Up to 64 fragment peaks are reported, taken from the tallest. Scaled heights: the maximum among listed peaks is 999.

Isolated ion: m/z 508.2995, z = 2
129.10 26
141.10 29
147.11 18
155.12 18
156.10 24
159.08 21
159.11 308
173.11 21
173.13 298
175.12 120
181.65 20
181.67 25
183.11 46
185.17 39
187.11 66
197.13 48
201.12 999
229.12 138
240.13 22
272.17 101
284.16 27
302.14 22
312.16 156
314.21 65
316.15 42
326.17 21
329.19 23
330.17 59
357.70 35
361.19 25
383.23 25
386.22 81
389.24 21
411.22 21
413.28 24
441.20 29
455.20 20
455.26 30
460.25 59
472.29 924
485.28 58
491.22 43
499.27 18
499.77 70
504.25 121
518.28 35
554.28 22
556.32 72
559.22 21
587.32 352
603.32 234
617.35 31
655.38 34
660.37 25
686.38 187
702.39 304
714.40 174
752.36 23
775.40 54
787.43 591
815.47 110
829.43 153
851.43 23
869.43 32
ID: VTLERLER (confidence 40%) / SLIVVNGSAR (confidence 30%)
Another sequence also explains some of the peaks.
Observed mass: 1014.584 Da
Peak identities, assuming the first:
173.13 → a2
175.12 → y1
183.11 → b2-H2O
201.12 → b2
314.21 → b3
556.32 → y4-NH3
702.39 → y5
815.47 → y6
Another precursor seems to contribute: SVDPVELEK, 2+, precursor 508.27. Ions: y1 147.11, b2 187.11, b3 302.14, y3 389.24, y4 518.28, y5 617.35, y6 714.40, y7 829.43, b8 869.43

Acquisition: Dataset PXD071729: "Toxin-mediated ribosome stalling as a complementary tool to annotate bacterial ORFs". Organism: Mycobacterium tuberculosis H37Rv. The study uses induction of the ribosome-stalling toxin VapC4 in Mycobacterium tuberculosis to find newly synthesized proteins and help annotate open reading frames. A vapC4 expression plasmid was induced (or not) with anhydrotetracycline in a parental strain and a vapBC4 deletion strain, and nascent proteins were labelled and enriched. Cleavage enzyme: trypsin. MS/MS acquired on Orbitrap Eclipse.